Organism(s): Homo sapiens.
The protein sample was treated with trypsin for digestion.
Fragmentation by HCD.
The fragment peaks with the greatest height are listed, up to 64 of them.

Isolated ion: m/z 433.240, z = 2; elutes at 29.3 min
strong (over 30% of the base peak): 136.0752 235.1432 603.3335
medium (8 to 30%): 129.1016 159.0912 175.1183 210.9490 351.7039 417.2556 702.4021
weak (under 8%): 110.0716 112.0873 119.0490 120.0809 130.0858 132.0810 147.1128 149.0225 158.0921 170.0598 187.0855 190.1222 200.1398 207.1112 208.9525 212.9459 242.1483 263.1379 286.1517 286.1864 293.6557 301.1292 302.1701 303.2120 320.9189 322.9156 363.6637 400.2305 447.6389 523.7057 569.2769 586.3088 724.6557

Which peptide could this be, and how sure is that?
1) YVWNKR: 0.90

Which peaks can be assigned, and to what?
immonium R-NH3 112.0873 | immonium Y 136.0752 | y1-NH3 158.0921 | immonium W 159.0912 | y1 175.1183 | a2 235.1432 | b2 263.1379 | internal VW 286.1517 | y2-NH3 286.1864 | y4-NH3++ 293.6557 | internal WN 301.1292 | y4++ 302.1701 | y2 303.2120 | y5++ 351.7039 | y3-NH3 400.2305 | y3 417.2556 | y4-NH3 586.3088 | y4 603.3335 | y5 702.4021

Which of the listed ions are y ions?
y1, y2, y3, y4 and y5.

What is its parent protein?
Small ribosomal subunit protein mS29 (DAP3, P51398), residues 208 to 213.